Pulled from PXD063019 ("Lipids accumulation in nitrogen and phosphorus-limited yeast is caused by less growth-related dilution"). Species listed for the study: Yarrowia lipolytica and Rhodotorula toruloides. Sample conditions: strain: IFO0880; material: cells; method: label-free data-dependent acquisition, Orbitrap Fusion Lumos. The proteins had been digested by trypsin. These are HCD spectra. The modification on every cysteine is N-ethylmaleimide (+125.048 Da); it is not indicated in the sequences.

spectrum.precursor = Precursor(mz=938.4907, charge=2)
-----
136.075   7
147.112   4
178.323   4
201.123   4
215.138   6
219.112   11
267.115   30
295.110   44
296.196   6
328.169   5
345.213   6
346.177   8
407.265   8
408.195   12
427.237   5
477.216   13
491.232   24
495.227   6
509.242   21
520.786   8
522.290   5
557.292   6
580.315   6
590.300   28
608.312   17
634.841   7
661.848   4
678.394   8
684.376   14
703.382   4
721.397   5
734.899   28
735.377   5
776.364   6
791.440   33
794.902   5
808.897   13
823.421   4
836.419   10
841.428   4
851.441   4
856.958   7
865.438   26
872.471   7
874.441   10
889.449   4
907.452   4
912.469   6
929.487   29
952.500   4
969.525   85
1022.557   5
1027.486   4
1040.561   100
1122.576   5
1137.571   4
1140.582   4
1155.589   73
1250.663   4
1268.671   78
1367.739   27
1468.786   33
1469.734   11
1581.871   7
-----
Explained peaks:
147.112 → y1 +K
407.265 → y3 +FI
522.290 → y4 +D
678.394 → y5 +R
872.471 → y7 +GH
969.525 → y8 +P
1040.561 → y9 +A
520.786 → y9^2+
1155.589 → y10 +D
1268.671 → y11 +I
634.841 → y11^2+
1367.739 → y12 +V
684.376 → y12^2+
1468.786 → y13 +T
734.899 → y13^2+
1581.871 → y14 +I
791.440 → y14^2+
856.958 → y15^2+ +M
295.110 → b2 +YM
408.195 → b3 +I
509.242 → b4 +T
608.312 → b5 +V
721.397 → b6 +I
836.419 → b7 +D
907.452 → b8 +A
808.897 → b14^2+
865.438 → b15^2+ +I
952.500 → y8-NH3
1022.557 → y9-H2O
1137.571 → y10-H2O
1250.663 → y11-H2O
491.232 → b4-H2O
590.300 → b5-H2O
703.382 → b6-H2O
889.449 → b8-H2O
267.115 → a2
580.315 → a5
929.487 → prec-H2O^2+
201.123 → TV internal
215.138 → IT internal
328.169 → MIT-H2O internal
346.177 → MIT internal
136.075 → Y immonium
Top candidate: YMITVIDAPGHRDFIK
Match probability: 0.99
Next best: -
Chemical formula: C86H134N22O23S | Mass error: -2.4 ppm | Intensity explained: 87% | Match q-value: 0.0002